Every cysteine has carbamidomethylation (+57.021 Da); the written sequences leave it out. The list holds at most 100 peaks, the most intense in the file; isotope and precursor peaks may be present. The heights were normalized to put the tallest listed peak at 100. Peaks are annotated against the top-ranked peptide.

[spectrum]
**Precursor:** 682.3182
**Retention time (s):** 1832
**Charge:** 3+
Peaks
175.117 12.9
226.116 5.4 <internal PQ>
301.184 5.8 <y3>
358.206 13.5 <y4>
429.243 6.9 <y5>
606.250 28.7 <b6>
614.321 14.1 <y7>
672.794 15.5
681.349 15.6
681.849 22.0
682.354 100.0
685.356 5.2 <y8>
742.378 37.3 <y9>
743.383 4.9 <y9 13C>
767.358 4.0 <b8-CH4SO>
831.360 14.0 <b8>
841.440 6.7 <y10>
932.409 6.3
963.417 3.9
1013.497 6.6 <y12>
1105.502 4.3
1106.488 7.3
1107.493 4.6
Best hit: KTM(ox)GGDPQNSGDVGAGQAGPGK [good, 90%]
Molecular formula: C81H133N27O33S | Calculated mass: 2043.9280 Da | Share of listed intensity explained: 44% | Protein match: Capping protein inhibiting regulator of actin like (Cracdl, E9Q3M9) | Order not shown by the fragments: K1-D6, P7-Q8, N9-S10, G11-D12, G16-Q17, P20-K22

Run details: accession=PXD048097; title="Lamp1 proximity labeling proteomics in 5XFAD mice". The biological material was derived from Mus musculus. Recorded for this sample: treatment: proximity labeling with Lamp1 bait. Protein cleavage by trypsin. For these measurements the instrument was Q Exactive and fragmentation was done by HCD.